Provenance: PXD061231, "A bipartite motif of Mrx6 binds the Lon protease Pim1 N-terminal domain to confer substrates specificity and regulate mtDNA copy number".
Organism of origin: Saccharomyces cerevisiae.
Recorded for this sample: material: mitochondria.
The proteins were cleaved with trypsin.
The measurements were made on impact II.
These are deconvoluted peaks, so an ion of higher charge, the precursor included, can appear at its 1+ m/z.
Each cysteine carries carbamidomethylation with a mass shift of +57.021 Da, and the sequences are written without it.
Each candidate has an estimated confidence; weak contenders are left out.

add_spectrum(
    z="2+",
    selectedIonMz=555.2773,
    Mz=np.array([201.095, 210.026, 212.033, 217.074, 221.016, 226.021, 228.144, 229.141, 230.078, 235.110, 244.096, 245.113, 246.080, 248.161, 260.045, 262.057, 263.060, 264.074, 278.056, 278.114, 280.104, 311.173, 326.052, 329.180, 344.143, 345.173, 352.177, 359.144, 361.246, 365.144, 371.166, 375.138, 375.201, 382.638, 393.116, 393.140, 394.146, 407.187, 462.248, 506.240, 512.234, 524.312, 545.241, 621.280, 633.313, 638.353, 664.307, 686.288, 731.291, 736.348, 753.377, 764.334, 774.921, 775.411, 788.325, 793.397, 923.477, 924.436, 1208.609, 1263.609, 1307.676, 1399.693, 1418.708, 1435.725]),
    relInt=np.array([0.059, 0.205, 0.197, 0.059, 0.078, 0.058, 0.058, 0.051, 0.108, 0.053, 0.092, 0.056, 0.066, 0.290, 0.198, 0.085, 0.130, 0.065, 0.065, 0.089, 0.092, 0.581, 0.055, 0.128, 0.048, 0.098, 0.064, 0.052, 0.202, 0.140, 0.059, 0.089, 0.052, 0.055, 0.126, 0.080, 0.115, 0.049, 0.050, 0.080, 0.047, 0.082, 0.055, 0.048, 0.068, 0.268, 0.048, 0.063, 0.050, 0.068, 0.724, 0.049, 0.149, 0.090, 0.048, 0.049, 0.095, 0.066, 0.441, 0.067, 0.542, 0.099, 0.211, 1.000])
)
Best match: EGGIDNYLTK
Confidence: firm, 99%
Matched intensity: 23%; Cleavages seen: 7 of 9; Protein: Large ribosomal subunit protein bL28m (MRPL24, P36525); Measured neutral mass: 1108.540 Da; Stretches of unproven order: E1-G2, T9-K10
Ion assignments: 248.16 y2+; 361.25 y3+; 524.31 y4+; 638.35 y5+; 753.38 y6+; 923.48 y8+; 462.25 y8++; 244.10 b3+; 736.35 y6-NH3+; 731.29 b7-H2O+; 393.14 internal DNY